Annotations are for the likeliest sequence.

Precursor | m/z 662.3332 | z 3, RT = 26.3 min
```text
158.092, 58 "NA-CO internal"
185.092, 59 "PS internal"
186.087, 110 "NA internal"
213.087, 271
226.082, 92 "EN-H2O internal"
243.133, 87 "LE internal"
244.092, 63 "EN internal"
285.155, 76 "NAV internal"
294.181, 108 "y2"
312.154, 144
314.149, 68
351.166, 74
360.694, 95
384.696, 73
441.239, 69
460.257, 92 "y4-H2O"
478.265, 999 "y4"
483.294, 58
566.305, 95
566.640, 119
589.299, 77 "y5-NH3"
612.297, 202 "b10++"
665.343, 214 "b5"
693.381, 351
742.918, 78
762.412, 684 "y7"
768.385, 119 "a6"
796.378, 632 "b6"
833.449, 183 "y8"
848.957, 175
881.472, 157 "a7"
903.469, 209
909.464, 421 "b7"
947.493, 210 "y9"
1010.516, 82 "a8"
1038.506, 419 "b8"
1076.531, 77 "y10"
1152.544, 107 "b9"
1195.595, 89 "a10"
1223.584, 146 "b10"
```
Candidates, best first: {"FVRDFMLENAVGQPSFK": "90%"}
Mods: none; Molecular formula: C91H137N23O25S; Precursor error: -5.0 ppm; Matched intensity: 75%; Bonds covered: 8 of 16; Taxon: Caulobacter vibrioides; Measured neutral mass: 1983.978 Da; Order taken from the database: F1-F5, V11-Q13, P14-S15, F16-K17

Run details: Sample organism: Caulobacter vibrioides NA1000. Experimental condition: strain: NA1000; material: cells; genotype: wild type; time: exponential phase; medium: PYE; extract: SCX fraction, IMAC phosphopeptide enrichment. The digest was prepared with trypsin. Acquired on Q Exactive with HCD.